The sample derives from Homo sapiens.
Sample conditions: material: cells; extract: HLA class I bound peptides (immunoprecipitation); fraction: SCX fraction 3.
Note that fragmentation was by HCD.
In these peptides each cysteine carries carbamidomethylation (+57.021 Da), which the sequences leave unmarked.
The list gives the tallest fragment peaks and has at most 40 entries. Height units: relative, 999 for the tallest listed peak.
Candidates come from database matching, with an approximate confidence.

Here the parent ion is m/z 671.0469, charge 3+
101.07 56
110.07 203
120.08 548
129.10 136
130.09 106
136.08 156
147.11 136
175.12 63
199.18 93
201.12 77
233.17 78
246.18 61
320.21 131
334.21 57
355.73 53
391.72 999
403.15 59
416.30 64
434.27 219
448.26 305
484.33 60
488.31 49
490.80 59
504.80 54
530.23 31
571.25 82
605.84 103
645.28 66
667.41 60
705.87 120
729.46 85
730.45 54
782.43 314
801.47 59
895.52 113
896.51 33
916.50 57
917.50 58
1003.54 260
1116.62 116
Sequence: IIRFHDIISDAEIEIVK
Certainty: 99%
Molecular formula: C92H151N23O27 | Precursor mass error: +1.9 ppm | Explained intensity: 76% | Order not shown by the fragments: I1-H5, A11-E12, E14-I15
Identified fragments: 110.07 (imm(H)), 120.08 (imm(F)), 129.10 (y1-H2O), 130.09 (y1-NH3), 147.11 (y1), 199.18 (a2), 201.12 (internal-IS), 246.18 (y2), 334.21 (b5^2), 391.72 (b6^2), 403.15 (internal-SDAE), 448.26 (b7^2), 488.31 (y4), 504.80 (b8^2), 605.84 (b10^2), 667.41 (b5), 705.87 (b12^2), 782.43 (b6), 801.47 (y7), 895.52 (b7), 916.50 (y8), 917.50 (y8 13C), 1003.54 (y9), 1116.62 (y10)